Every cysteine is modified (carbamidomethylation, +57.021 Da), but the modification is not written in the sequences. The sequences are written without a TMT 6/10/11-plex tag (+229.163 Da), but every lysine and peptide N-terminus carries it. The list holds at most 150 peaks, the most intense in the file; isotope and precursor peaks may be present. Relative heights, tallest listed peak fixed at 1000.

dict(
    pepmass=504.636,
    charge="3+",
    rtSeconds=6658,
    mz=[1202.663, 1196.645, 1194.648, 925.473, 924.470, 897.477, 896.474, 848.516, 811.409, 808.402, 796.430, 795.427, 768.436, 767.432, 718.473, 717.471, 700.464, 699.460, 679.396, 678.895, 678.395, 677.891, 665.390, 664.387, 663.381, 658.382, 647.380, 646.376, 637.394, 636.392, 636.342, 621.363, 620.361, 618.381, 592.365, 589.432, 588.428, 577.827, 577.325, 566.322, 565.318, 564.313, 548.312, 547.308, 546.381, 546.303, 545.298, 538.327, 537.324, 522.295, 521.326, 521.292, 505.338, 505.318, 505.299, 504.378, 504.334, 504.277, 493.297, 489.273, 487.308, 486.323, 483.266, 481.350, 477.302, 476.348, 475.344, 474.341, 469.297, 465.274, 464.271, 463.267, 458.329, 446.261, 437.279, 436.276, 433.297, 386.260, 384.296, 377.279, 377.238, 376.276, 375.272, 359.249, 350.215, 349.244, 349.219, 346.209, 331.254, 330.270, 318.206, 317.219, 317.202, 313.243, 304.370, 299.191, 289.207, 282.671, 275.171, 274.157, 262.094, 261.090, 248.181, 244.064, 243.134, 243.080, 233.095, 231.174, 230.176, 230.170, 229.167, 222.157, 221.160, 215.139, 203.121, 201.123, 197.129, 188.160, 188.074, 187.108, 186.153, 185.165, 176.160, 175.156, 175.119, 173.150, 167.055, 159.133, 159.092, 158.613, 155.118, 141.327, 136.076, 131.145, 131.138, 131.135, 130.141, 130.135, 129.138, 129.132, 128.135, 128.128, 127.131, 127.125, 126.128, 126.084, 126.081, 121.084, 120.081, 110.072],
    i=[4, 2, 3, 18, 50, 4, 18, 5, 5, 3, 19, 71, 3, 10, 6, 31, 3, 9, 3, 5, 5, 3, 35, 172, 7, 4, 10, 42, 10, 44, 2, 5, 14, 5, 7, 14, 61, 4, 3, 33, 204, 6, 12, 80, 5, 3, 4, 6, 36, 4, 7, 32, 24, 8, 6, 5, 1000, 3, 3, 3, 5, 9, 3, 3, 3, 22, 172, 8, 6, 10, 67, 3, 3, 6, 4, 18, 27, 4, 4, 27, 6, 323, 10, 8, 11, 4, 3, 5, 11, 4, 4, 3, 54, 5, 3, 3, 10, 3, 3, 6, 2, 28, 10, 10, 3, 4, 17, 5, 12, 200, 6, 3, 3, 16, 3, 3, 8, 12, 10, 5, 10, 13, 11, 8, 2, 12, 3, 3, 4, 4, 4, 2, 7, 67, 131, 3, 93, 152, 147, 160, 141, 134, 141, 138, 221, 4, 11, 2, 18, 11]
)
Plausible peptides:
- SFTVMELVK | 0.99
Modified residues: only the fixed ones | Elemental formula: C64[13C]8H120N12[15N]2O18S | Theoretical neutral mass: 1510.8835 Da | Share of listed intensity explained: 70% | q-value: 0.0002 | From protein: Endoribonuclease LACTB2 (LACTB2, Q53H82) | Order not fixed by the main ion series: none
What each peak is: {"120.081": "F immonium", "121.084": "F immonium iso1", "126.128": "reporter", "127.125": "reporter", "127.131": "reporter", "128.128": "reporter", "128.135": "reporter", "129.132": "reporter", "129.138": "reporter", "130.135": "reporter", "130.141": "reporter", "131.135": "reporter", "131.138": "reporter", "131.145": "reporter", "201.123": "int(TV)", "215.139": "int(EL-CO)", "230.170": "whole tag", "231.174": "whole tag iso1", "233.095": "int(ME-CO)", "243.080": "int(ME-H2O)", "243.134": "int(EL)", "261.090": "int(ME)", "262.094": "int(ME) iso1", "289.207": "a1+", "317.202": "b1+", "318.206": "b1+ iso1", "350.215": "y7+++", "359.249": "y1-NH3+", "376.276": "y1+", "377.279": "y1+ iso1", "436.276": "a2+", "437.279": "a2+ iso1", "446.261": "b2-H2O+", "464.271": "b2+", "465.274": "b2+ iso1", "475.344": "y2+", "476.348": "y2+ iso1", "537.324": "a3+", "538.327": "a3+ iso1", "547.308": "b3-H2O+", "548.312": "b3-H2O+ iso1", "565.318": "b3+", "566.322": "b3+ iso1", "588.428": "y3+", "589.432": "y3+ iso1", "636.392": "a4+", "637.394": "a4+ iso1", "646.376": "b4-H2O+", "647.380": "b4-H2O+ iso1", "664.387": "b4+", "665.390": "b4+ iso1", "699.460": "y4-H2O+", "700.464": "y4-H2O+ iso1", "717.471": "y4+", "718.473": "y4+ iso1", "767.432": "a5+", "768.436": "a5+ iso1", "795.427": "b5+", "796.430": "b5+ iso1", "848.516": "y5+", "896.474": "a6+", "897.477": "a6+ iso1", "924.470": "b6+", "925.473": "b6+ iso1"}

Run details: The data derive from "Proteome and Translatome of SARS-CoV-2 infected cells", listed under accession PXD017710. Organism(s): Homo sapiens. Sample conditions: run type: fraction series; material: cells; fraction: 7. The sample was digested using trypsin. Spectra were recorded on Q Exactive HF using HCD fragmentation.